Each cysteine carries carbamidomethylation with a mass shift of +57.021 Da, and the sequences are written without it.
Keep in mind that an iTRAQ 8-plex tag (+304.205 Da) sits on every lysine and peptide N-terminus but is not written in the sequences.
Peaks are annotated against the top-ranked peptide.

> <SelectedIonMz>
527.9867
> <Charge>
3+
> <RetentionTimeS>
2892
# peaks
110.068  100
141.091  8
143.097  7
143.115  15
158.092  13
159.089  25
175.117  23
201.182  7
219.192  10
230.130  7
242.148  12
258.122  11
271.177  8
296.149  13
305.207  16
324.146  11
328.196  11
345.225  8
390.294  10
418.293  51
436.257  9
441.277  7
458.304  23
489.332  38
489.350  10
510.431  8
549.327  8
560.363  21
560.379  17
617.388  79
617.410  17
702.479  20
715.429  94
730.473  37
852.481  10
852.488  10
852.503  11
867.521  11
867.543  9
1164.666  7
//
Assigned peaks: 158.092 -> y1-17, 175.117 -> y1, 230.130 -> internal-WA-28, 242.148 -> internal-AGL, 258.122 -> internal-WA, 271.177 -> y2-17, 296.149 -> internal-HW-28, 324.146 -> internal-HW, 328.196 -> y3-17, 345.225 -> y3, 390.294 -> a1, 418.293 -> b1, 441.277 -> y4-17, 458.304 -> y4, 489.332 -> b2, 560.363 -> b3, 617.388 -> b4, 702.479 -> a5, 715.429 -> y6, 730.473 -> b5, 852.481 -> y7, 867.543 -> b6, 1164.666 -> y11
Best candidate: LAAGLHWALGLR
Assignment confidence: almost certain
Modified residues: only the fixed ones
Chemical formula: C67[13C]7H120N21[15N]O16
Calculated monoisotopic mass: 1580.9458 Da
Precursor error: -4.7 ppm
Bonds covered: 9 of 11
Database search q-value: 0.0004
From protein: Protein C-mannosyl-transferase DPY19L1 (Dpy19l1, A6X919)
Residues: 74-85
Protein's organism: Mus musculus
Observed mass: 1580.938 Da
Order not fixed by the main ion series: W7-A8, G10-L11

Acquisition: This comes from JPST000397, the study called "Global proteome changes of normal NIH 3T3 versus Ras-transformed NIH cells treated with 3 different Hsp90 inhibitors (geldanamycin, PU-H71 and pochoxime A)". The origin of the sample is Mus musculus. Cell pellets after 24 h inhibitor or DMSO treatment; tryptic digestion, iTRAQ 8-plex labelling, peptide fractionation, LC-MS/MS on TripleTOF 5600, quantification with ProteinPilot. Sample details: material: cultured fibroblast cells; time: 24 h treatment; medium: DMEM with 10% fetal bovine serum; mixed in run: normal NIH-3T3 and Ras-transformed NIH-3T3 cells treated with vehicle (DMSO), geldanamycin, PU-H71 or pochoxime A. Peptides were produced with trypsin as the protease. Instrument used: TripleTOF 5600.